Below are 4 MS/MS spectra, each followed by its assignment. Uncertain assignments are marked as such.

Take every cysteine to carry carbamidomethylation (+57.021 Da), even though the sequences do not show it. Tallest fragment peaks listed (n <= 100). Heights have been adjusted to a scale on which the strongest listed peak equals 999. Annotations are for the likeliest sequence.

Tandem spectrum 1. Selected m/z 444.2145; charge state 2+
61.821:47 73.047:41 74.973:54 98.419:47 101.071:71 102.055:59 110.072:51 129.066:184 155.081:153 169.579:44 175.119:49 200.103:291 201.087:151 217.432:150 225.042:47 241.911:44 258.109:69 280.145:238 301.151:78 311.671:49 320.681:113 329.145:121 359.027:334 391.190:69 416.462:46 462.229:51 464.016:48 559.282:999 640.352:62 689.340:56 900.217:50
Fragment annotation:
- 175.119: y1
- 391.190: y3
- 462.229: y4
- 559.282: y5
- 280.145: y5++
- 129.066: b2
- 200.103: b3
- 329.145: b4
- 101.071: a2
- 301.151: a4
- 201.087: int(AE)
- 258.109: int(GAE)
- 102.055: immonium E
Putative peptide: AGAEPASER
Match confidence: 0.99
Order taken from the database: A1-G2, S7-E8

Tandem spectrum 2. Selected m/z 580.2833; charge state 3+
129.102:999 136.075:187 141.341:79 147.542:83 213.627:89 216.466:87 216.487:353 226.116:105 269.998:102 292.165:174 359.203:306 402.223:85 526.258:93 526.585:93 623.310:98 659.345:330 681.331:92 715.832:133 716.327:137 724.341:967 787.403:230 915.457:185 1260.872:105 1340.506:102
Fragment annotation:
- 359.203: y3
- 659.345: y7
- 787.403: y8
- 915.457: y9
- 623.310: y12++
- 724.341: y14++
- 292.165: b2
- 715.832: y14-NH3++
- 136.075: immonium Y
Putative peptide: YKSDSDKQQGSGVPSR
Match confidence: 0.90
Order taken from the database: Y1-K2, S3-D4, S5-K7, G10-V13, P14-R16

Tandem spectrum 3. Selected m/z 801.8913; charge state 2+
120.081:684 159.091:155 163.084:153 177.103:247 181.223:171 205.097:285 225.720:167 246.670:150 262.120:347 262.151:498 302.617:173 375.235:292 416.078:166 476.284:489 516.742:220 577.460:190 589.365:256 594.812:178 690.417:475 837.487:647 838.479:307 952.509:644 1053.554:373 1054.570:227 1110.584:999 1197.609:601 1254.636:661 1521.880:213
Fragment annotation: no assignments
Putative peptide: unidentified

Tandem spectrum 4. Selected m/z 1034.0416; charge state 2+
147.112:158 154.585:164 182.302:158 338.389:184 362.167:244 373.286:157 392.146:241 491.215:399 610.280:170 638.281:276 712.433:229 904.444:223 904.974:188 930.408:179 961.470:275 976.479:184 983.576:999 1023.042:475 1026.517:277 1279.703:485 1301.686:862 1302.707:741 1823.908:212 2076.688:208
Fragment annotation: no assignments
Putative peptide: not identified

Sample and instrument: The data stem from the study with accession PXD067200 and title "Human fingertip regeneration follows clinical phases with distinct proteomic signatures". The sample derives from Homo sapiens. Proteolysis was carried out with trypsin. MS used: Q Exactive HF.